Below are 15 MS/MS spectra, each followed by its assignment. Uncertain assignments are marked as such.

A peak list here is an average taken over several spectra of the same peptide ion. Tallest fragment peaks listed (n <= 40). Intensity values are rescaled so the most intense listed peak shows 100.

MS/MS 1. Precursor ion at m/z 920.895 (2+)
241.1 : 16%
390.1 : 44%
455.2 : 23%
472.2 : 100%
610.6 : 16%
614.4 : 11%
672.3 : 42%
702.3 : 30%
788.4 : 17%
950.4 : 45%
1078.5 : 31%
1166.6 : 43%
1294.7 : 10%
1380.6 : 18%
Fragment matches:
| m/z | ion |
|---|---|
| 472.2 | y4 |
| 672.3 | y6 |
| 950.4 | y8 |
| 1078.5 | y9 |
| 1380.6 | y12 |
| 455.2 | y4-NH3 |
Best candidate: SDEESQSQYDEAPLSR [high, 90%]

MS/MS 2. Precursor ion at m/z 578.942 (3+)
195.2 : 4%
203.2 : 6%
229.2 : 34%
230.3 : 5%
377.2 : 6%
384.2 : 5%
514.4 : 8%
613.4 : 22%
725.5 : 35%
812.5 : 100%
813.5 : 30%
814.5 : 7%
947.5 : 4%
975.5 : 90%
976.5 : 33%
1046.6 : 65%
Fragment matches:
| m/z | ion |
|---|---|
| 725.5 | y6 |
| 812.5 | y7 |
| 975.5 | y8 |
| 1046.6 | y9 |
| 813.5 | y7 M+1 |
| 976.5 | y8 M+1 |
Best candidate: TVIDEMAYSIHGENR [high, 90%]

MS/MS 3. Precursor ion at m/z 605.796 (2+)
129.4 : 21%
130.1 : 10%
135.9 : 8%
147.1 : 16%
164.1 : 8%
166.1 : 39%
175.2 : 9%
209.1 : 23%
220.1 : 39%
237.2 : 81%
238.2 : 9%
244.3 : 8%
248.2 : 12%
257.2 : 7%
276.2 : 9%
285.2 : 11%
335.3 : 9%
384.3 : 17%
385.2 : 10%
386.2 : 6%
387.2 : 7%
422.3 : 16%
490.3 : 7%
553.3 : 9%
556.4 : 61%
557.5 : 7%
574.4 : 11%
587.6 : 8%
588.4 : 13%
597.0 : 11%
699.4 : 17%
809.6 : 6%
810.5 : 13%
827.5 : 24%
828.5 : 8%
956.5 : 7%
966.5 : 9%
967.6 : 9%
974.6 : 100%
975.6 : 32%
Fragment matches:
| m/z | ion |
|---|---|
| 147.1 | y1 |
| 248.2 | y2 |
| 335.3 | y3 |
| 422.3 | y4 |
| 699.4 | y6 |
| 827.5 | y7 |
| 974.6 | y8 |
| 556.4 | y9++ |
| 237.2 | b2 |
| 384.3 | b3 |
| 130.1 | y1-NH3 |
| 809.6 | y7-H2O |
| 810.5 | y7-NH3 |
| 956.5 | y8-H2O |
| 209.1 | a2 |
| 597.0 | precursor-H2O++ |
| 828.5 | y7 M+1 |
| 975.6 | y8 M+1 |
Best candidate: VHFQNYSSTK [very high, 99%]

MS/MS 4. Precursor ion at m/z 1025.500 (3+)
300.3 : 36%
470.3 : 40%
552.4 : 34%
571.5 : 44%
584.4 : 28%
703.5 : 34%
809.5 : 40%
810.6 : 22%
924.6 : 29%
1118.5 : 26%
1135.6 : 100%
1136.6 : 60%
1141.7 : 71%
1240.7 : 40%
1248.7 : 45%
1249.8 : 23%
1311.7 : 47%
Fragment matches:
| m/z | ion |
|---|---|
| 552.4 | y4 |
| 809.5 | y6 |
| 924.6 | y7 |
| 1135.6 | y9 |
| 1248.7 | y10 |
| 1141.7 | b10 |
| 571.5 | b10++ |
| 1240.7 | b11 |
| 1311.7 | b12 |
| 1118.5 | y9-NH3 |
| 810.6 | y6 M+1 |
| 1136.6 | y9 M+1 |
| 1249.8 | y10 M+1 |
Best candidate: STHLPLTEFDVALDAESLNPDEQIYEK [high, 90%]

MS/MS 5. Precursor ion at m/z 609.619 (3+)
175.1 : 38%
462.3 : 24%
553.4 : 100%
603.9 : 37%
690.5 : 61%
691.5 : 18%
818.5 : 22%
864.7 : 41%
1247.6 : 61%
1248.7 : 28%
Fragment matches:
| m/z | ion |
|---|---|
| 175.1 | y1 |
| 553.4 | y4 |
| 690.5 | y5 |
| 1247.6 | y10 |
| 462.3 | y11+++ |
| 864.7 | y14++ |
| 603.9 | precursor-H2O+++ |
| 691.5 | y5 M+1 |
| 1248.7 | y10 M+1 |
Best candidate: VLDDHPEDTDHHLQR [high, 90%]

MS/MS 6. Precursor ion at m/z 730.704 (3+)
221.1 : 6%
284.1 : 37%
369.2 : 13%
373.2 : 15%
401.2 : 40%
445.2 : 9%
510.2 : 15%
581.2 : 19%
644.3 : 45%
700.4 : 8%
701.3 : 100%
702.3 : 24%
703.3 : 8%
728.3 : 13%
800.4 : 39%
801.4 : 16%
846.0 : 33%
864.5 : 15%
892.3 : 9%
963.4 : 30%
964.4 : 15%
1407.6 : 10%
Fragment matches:
| m/z | ion |
|---|---|
| 644.3 | y6 |
| 701.3 | y7 |
| 800.4 | y8 |
| 963.4 | y9 |
| 1407.6 | y13 |
| 846.0 | y16++ |
| 401.2 | b4 |
| 373.2 | a4 |
| 702.3 | y7 M+1 |
| 801.4 | y8 M+1 |
| 964.4 | y9 M+1 |
Best candidate: STVLVPGEPEAFYVGPPSSEK [high, 90%]

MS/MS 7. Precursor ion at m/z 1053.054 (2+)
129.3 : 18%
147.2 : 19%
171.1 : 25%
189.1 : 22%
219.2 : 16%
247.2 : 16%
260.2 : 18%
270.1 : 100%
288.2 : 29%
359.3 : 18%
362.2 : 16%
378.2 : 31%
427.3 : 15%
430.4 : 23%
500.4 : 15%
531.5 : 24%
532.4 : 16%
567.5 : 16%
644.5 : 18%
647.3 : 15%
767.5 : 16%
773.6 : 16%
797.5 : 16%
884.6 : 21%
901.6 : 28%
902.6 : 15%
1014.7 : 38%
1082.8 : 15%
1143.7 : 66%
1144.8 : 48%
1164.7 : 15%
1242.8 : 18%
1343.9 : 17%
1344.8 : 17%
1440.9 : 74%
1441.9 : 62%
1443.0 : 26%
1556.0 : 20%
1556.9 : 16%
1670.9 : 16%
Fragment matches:
| m/z | ion |
|---|---|
| 147.2 | y1 |
| 359.3 | y3 |
| 430.4 | y4 |
| 531.5 | y5 |
| 644.5 | y6 |
| 773.6 | y7 |
| 901.6 | y8 |
| 1014.7 | y9 |
| 1143.7 | y10 |
| 1242.8 | y11 |
| 1343.9 | y12 |
| 1440.9 | y13 |
| 1556.0 | y14 |
| 1670.9 | y15 |
| 189.1 | b2 |
| 288.2 | b3 |
| 884.6 | y8-NH3 |
| 171.1 | b2-H2O |
| 270.1 | b3-H2O |
| 647.3 | b6-H2O |
| 260.2 | a3 or y2 |
| 902.6 | y8 M+1 |
| 1144.8 | y10 M+1 |
| 1344.8 | y12 M+1 |
| 1441.9 | y13 M+1 |
| 1556.9 | y14 M+1 |
Best candidate: TSVFDDPTVEIQELTAVIK [very high, 99%]

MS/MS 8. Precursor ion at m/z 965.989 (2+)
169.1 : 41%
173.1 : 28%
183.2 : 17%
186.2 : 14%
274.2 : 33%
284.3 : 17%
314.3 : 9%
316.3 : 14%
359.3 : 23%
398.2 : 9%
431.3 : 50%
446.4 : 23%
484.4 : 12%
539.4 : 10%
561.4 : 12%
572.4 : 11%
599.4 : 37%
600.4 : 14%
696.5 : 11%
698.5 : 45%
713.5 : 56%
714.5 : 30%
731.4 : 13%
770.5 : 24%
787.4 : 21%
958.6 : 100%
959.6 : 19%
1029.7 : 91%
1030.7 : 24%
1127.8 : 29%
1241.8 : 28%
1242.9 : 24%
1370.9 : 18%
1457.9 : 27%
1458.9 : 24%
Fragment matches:
| m/z | ion |
|---|---|
| 359.3 | y3 |
| 713.5 | y6 |
| 1127.8 | y10 |
| 1241.8 | y11 |
| 1370.9 | y12 |
| 1457.9 | y13 |
| 173.1 | b2 |
| 561.4 | b5 |
| 696.5 | y6-NH3 |
| 787.4 | b7-NH3 |
| 446.4 | a4 |
| 714.5 | y6 M+1 |
| 1242.9 | y11 M+1 |
| 1458.9 | y13 M+1 |
Best candidate: TADWSENVAPFWPAVIK [high, 90%]

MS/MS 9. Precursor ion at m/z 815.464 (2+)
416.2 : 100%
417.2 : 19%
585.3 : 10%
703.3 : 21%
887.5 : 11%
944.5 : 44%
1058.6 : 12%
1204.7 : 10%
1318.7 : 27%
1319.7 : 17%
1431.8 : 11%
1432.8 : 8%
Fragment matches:
| m/z | ion |
|---|---|
| 416.2 | y4 |
| 703.3 | y7 |
| 887.5 | y9 |
| 944.5 | y10 |
| 1204.7 | y12 |
| 1318.7 | y14 |
| 1431.8 | y15 |
| 417.2 | y4 M+1 |
| 1319.7 | y14 M+1 |
| 1432.8 | y15 M+1 |
Best candidate: TPLGGFLGALSSLPATK [high, 90%]

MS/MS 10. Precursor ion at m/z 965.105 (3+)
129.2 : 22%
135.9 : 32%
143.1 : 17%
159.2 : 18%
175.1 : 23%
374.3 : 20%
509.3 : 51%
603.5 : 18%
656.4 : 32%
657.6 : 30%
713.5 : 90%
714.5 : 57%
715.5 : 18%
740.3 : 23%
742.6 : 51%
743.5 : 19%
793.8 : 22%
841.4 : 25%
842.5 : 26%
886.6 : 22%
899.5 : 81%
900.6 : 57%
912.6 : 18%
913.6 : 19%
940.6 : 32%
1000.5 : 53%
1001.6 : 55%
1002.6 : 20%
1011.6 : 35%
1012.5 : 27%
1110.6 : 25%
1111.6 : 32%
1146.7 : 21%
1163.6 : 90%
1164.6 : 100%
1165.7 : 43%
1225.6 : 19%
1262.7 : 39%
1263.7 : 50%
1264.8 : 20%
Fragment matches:
| m/z | ion |
|---|---|
| 175.1 | y1 |
| 509.3 | y5 |
| 656.4 | y6 |
| 713.5 | y7 |
| 899.5 | y8 |
| 1000.5 | y9 |
| 1163.6 | y10 |
| 1262.7 | y11 |
| 740.3 | b7 |
| 841.4 | b8 |
| 940.6 | b9 |
| 1011.6 | b10 |
| 1110.6 | b11 |
| 1225.6 | b12 |
| 143.1 | a2 |
| 912.6 | a9 |
| 159.2 | immonium W |
| 900.6 | y8 M+1 |
| 1012.5 | b10 M+1 |
Best candidate: VAC[+57.0215]GTNHTVAVDSN[+0.9840]GFVYTWGFGGYGR [very high, 99%]

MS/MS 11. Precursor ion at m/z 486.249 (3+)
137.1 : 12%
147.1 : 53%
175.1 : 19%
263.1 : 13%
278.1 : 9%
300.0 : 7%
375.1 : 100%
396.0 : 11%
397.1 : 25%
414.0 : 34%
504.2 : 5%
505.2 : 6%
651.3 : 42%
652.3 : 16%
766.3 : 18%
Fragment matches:
| m/z | ion |
|---|---|
| 147.1 | y1 |
| 375.1 | y3 |
| 651.3 | y5 |
| 766.3 | y6 |
| 652.3 | y5 M+1 |
Best candidate: TKYPNSDIYLDK [high, 90%]

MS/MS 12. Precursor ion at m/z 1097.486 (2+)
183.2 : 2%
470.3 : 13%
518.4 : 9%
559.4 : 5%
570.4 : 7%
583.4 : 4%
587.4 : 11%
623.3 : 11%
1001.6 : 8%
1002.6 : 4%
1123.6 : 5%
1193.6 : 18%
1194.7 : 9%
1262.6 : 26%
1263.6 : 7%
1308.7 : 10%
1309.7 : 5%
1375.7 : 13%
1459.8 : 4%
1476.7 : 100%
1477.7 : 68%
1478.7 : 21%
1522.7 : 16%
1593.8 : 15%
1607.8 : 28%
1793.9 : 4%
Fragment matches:
| m/z | ion |
|---|---|
| 518.4 | y4 |
| 1193.6 | y10 |
| 1308.7 | y11 |
| 1476.7 | y13 |
| 1607.8 | y14 |
| 1793.9 | y16 |
| 587.4 | b6 |
| 1001.6 | b10 |
| 1459.8 | y13-NH3 |
| 470.3 | b5-H2O |
| 570.4 | b6-NH3 |
| 559.4 | a6 |
| 1002.6 | b10 M+1 |
| 1194.7 | y10 M+1 |
| 1309.7 | y11 M+1 |
| 1477.7 | y13 M+1 |
Best candidate: TAVESVMPADASC[+57.0215]EDIEVDR [high, 90%]

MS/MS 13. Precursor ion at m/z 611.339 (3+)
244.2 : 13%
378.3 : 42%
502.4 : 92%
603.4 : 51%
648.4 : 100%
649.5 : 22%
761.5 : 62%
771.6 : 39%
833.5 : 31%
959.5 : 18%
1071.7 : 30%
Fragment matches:
| m/z | ion |
|---|---|
| 378.3 | y4 |
| 648.4 | y7 |
| 761.5 | y8 |
| 603.4 | b5 |
| 1071.7 | b10 |
| 771.6 | b15++ |
| 649.5 | y7 M+1 |
Best candidate: RPTTFLNAVALGNVSSGK [high, 90%]

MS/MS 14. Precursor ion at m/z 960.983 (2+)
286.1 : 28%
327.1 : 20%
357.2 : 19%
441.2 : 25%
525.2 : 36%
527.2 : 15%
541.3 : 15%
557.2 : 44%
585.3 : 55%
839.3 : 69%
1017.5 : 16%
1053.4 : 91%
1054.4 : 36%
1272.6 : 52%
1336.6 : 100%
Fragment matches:
| m/z | ion |
|---|---|
| 839.3 | y8 |
| 1053.4 | y10 |
| 527.2 | y10++ |
| 1336.6 | y13 |
| 585.3 | b6 |
| 557.2 | a6 |
| 1054.4 | y10 M+1 |
Best candidate: SGLDLVAVLDVSGSM[+15.9949]QGEK [low, 60%]

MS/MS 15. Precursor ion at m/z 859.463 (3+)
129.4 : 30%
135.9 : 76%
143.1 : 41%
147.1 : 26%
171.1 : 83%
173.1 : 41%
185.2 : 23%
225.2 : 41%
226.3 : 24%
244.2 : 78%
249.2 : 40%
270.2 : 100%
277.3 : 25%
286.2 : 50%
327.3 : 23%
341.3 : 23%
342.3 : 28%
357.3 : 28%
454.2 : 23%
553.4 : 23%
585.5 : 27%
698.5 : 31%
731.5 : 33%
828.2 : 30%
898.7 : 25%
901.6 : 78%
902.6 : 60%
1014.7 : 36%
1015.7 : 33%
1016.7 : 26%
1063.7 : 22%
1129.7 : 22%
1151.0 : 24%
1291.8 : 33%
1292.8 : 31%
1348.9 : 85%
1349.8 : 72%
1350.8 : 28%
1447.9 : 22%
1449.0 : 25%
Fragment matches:
| m/z | ion |
|---|---|
| 147.1 | y1 |
| 244.2 | y2 |
| 357.3 | y3 |
| 585.5 | y5 |
| 698.5 | y6 |
| 898.7 | y8 |
| 731.5 | y13++ |
| 173.1 | b2 |
| 286.2 | b3 |
| 1449.0 | b15 |
| 553.4 | b6-H2O |
Best candidate: TALVDAASVSSLMTTTESIIVEIPK [high, 90%]

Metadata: Sample species: Zea mays. Precursor fragmentation: HCD. MS2 resolution: low (0.5 m/z tolerance).